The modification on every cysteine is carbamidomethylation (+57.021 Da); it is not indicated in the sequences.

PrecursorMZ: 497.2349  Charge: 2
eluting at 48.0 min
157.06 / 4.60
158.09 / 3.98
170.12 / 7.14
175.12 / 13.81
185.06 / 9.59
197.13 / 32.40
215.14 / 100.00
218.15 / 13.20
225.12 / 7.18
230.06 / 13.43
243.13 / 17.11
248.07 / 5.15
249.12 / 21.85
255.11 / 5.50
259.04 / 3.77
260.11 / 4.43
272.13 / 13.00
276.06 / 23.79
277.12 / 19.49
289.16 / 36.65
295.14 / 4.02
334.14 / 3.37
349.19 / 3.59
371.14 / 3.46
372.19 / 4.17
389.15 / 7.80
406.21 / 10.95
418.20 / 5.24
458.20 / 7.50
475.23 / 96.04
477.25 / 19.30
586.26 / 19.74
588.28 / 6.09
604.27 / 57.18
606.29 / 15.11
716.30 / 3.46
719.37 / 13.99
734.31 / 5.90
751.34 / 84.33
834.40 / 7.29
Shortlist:
1. EIFEGENR, 99%
PTMs: none
Monoisotopic mass: 992.4563 Da
Bond coverage: 6 of 7
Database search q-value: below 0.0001
Neutral mass: 992.455 Da
Order taken from the database: E1-I2
Peak assignments: [(175.12, "y1"), (289.16, "y2"), (418.20, "y3"), (475.23, "y4"), (604.27, "y5"), (751.34, "y6"), (243.13, "b2"), (158.09, "y1-NH3"), (272.13, "y2-NH3"), (458.20, "y4-NH3"), (586.26, "y5-H2O"), (734.31, "y6-NH3"), (225.12, "b2-H2O"), (372.19, "b3-H2O"), (215.14, "a2"), (249.12, "int. FE-CO"), (277.12, "int. FE"), (334.14, "int. FEG")]
Further peaks fit a co-eluting peptide: CDLEAGMAK (2+), giving y2 218.15, b2 276.06, y3 349.19, b3 389.15, y4 406.21, y5 477.25, y6 606.29, y7 719.37, y8 834.40

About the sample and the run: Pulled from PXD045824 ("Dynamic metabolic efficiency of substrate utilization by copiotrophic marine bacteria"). The study's record names Alteromonas macleodii and Ruegeria pomeroyi DSS-3. Experimental condition: strain: DSS-3; material: cells; medium: acetate. Digestion was done with trypsin. Run on Orbitrap Fusion.